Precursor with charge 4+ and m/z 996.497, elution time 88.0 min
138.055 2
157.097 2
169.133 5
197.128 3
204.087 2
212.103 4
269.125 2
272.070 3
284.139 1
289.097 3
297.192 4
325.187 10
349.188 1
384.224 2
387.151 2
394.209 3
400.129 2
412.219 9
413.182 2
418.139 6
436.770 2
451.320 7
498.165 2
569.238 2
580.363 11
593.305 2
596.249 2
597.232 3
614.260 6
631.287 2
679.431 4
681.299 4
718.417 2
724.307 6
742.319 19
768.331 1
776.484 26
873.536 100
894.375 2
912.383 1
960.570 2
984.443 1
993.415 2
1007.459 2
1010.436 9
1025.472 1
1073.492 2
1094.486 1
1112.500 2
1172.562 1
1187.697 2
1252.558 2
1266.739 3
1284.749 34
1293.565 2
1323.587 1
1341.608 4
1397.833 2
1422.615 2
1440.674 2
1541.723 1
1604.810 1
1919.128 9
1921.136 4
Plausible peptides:
#1 QC(+57.02)EPVQPGNPWESGSLSSAAVTSESLPGGLSPPVEK(+304.21) | probable, 90%
Formula: C166[13C]7H273N43[15N]2O60S
Matched intensity: 82%
Cleavages seen: 16 of 35
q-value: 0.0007
Protein: Disks large homolog 1 (Dlg1, Q62696)
Protein positions: 72-107
Residues whose order the peaks leave open: Q1-C2, P4-V5, P7-N9, P10-W11, S13-S25, G28-L30
Peak labels: y5 (873.536), y10 (1284.749), y4 (776.484), b6 (742.319), y2 (580.363), internal PVQ (325.187), b9 (1010.436), internal PGGLS (412.219), y1 (451.320), b3 (418.139), b6-H2O (724.307), b5 (614.260), internal PV-CO (169.133), y3 (679.431), internal NP (212.103), internal PGNPWE (681.299), b5-NH3 (597.232), y10-H2O (1266.739), internal PV (197.128), b2 (289.097), b2-NH3 (272.070), b9-NH3 (993.415), internal PWE (413.182), internal PGN (269.125), y11 (1397.833), b3-H2O (400.129), b5-H2O (596.249), y6 (960.570), y9 (1187.697), b12 (1422.615), b4-NH3 (498.165), b11 (1293.565), internal PVQPGN (593.305), internal PW (284.139)

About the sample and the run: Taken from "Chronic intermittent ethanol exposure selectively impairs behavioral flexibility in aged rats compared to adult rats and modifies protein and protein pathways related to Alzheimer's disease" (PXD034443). Sample organism: Rattus norvegicus. The sample: material: hippocampus; time: young adult (8 weeks old at start); tmt mix: ethanol gavage and water gavage rats; fraction: 16. The sample was digested using trypsin. Data were collected on Q Exactive HF.